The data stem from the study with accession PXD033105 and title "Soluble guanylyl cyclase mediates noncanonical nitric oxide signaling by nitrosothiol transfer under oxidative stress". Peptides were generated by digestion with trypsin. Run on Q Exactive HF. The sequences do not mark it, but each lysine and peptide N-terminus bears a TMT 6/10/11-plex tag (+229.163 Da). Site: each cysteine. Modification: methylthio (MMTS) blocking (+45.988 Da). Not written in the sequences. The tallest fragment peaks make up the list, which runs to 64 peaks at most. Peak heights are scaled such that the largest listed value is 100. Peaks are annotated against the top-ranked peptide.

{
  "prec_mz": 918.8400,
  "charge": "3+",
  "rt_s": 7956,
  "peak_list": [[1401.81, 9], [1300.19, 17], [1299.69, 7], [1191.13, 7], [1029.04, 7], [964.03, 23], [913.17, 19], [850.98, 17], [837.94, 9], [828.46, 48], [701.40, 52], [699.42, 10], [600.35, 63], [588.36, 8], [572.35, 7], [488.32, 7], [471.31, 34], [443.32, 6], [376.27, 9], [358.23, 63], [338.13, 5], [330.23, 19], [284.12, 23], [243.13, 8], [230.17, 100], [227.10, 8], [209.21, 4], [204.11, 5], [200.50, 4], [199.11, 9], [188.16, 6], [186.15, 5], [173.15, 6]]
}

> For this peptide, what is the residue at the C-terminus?
Lysine [K].

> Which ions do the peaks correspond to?
199.11 int(EP-CO), 227.10 int(EP), 230.17 tag ion, 243.13 int(LE), 284.12 int(PEG), 330.23 a1+, 358.23 b1+, 376.27 y1+, 443.32 a2+, 471.31 b2+, 488.32 y4++, 572.35 a3+, 588.36 y6++, 600.35 b3+, 699.42 b4+, 701.40 y8++, 828.46 b5+, 850.98 y11++, 913.17 precursor-NH3+++, 964.03 y13++, 1401.81 y8+

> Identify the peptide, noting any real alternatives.
1. QLEVEPEGLEPEAENKQK (confidence 99%)

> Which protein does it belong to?
Lon protease homolog, mitochondrial (Lonp1, Q924S5, Rattus norvegicus), residues 207 to 224.

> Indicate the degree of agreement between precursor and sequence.
m/z calculated: 918.8425. Resulting error: -2.7 ppm.

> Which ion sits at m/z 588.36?
The peak at m/z 588.36 is the ion y6++, which here means the last 6 residues (AENKQK), charge 2+.